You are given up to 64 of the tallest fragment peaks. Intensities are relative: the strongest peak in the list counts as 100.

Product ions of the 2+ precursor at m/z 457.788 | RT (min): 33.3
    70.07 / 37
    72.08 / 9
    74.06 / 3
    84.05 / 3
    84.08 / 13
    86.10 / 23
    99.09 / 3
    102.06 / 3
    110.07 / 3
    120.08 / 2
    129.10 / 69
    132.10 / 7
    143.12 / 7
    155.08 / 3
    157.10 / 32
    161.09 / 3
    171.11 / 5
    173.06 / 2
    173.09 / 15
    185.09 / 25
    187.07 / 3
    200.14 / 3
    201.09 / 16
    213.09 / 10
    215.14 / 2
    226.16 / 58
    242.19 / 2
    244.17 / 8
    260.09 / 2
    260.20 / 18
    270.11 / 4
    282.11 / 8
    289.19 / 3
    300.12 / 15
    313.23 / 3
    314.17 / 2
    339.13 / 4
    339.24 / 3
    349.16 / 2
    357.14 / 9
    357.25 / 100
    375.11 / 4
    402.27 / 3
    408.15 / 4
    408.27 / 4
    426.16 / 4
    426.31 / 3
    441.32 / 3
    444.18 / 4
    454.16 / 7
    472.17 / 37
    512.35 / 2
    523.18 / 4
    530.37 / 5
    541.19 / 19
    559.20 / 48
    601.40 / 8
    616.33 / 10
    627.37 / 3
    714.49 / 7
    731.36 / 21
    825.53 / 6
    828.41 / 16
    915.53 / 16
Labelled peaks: E-H2O immonium = 84.05; K-NH3 immonium = 84.08; L/I immonium = 86.10; E immonium = 102.06; y1 = 132.10; a2 = 173.09; b2 = 201.09; y2-H2O = 242.19; y2 = 260.20; y3-H2O = 313.23; b3 = 314.17; y5 = 530.37; y6 = 601.40; y7 = 714.49; y8-H2O = 825.53
ID: AELAAKAKL
Match probability: 80%
Runners-up: AEIAKLKAA (5%)
Different peptides fit this precursor.
Precursor neutral mass: 913.561 Da
Likely also present: SPDGSDPKL, charge 2, m/z 458.23; its peaks: b2 = 185.09; b3 = 300.12; y3 = 357.25; b6 = 559.20; y6 = 616.33; y7 = 731.36; y8 = 828.41

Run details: Taxon: Homo sapiens. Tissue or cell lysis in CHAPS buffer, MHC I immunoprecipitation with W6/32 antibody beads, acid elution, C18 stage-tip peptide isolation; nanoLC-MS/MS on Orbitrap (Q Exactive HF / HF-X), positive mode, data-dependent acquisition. Recorded for this sample: extract: MHC class I immunoprecipitated peptides. Peptides analyzed as is, no protease digest.